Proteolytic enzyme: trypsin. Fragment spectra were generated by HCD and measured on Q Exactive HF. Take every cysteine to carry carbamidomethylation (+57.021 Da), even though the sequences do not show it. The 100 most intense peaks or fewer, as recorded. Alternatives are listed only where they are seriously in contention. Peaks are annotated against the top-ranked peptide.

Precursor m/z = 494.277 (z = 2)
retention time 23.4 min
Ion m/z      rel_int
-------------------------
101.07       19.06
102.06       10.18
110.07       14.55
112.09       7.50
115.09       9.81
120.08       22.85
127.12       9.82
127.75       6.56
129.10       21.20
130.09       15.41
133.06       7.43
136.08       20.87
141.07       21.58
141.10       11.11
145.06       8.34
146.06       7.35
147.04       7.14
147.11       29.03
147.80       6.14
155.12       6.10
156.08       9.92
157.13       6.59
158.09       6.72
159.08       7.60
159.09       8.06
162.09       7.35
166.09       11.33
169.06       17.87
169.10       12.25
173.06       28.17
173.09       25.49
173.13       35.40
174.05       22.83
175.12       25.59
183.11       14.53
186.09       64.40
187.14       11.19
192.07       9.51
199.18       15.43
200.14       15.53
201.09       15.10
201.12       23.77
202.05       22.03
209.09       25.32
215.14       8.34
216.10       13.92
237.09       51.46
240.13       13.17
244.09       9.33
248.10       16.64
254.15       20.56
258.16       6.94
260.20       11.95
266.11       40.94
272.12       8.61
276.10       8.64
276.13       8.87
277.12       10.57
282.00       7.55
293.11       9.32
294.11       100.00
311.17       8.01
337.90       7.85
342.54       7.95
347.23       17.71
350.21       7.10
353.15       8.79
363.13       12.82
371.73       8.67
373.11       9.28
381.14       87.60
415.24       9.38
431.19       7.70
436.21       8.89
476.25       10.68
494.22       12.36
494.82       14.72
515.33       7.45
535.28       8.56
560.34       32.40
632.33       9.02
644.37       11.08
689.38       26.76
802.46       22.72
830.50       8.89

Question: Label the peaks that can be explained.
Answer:
- y1, 147.11
- y2, 260.20
- y3, 347.23
- y5, 560.34
- y6, 689.38
- y7, 802.46
- b2, 186.09
- y1-H2O, 129.10
- y1-NH3, 130.09
- y4-NH3++, 215.14
- b2-NH3, 169.06
- a2, 158.09
- imm(E), 102.06

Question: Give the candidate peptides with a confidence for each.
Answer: ANIENVSIK - 99%